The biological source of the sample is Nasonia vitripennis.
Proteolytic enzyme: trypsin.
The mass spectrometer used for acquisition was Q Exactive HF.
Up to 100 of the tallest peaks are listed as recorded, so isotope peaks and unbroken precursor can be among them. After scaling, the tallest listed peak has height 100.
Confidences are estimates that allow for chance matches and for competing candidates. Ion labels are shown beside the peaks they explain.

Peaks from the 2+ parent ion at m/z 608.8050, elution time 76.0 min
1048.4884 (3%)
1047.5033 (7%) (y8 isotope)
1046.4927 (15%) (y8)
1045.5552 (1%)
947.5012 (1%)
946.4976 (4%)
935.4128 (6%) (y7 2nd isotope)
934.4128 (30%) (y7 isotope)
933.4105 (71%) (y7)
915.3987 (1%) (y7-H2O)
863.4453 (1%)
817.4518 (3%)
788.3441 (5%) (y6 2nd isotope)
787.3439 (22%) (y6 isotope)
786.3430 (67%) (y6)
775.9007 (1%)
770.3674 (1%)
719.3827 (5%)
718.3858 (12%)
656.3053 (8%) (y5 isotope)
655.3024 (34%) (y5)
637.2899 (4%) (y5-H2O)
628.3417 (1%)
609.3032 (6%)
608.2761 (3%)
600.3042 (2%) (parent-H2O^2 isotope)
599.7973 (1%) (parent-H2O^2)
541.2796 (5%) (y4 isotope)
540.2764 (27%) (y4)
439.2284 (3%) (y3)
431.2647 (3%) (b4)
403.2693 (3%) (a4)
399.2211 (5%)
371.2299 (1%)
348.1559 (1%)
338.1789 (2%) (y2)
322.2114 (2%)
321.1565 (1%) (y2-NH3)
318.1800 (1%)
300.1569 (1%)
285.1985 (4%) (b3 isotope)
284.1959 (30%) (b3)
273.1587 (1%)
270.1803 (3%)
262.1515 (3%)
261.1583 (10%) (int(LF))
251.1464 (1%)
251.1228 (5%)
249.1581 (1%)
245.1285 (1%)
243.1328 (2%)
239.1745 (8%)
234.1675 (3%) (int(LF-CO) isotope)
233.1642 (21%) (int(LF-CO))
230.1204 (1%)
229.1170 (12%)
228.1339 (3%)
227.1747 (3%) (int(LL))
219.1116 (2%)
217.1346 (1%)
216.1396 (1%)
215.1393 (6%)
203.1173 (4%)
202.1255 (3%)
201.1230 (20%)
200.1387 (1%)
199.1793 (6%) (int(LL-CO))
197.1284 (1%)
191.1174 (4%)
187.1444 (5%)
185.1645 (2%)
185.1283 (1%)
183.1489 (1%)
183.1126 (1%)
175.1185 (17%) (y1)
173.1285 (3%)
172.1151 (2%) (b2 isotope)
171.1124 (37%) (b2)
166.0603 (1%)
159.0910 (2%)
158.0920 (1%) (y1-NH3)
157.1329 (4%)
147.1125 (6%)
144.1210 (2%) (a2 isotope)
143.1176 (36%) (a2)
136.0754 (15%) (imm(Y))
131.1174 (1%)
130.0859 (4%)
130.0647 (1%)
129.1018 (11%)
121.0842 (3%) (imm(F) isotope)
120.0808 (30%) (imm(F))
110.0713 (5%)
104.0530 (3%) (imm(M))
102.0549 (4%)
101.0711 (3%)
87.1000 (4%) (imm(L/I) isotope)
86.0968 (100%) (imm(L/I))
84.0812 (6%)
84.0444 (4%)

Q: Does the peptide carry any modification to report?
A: Nope.

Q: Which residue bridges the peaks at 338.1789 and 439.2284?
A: Here the gap is 101.0495, a match for threonine (T) with its residue mass of 101.0477.

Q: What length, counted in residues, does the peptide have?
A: A total of 10 residues.

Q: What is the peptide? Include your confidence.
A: GLLFMDTTYR
How sure: 99%
Lower-ranked matches: -

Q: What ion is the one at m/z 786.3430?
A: The ion y6 gives the peak at m/z 786.3430; it corresponds to the last 6 residues (MDTTYR), charge 1+.

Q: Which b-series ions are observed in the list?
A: b2, b3 and b4.

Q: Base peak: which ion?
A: m/z: 86.0968 | Ion: imm(L/I) | Description: the immonium ion of leucine or isoleucine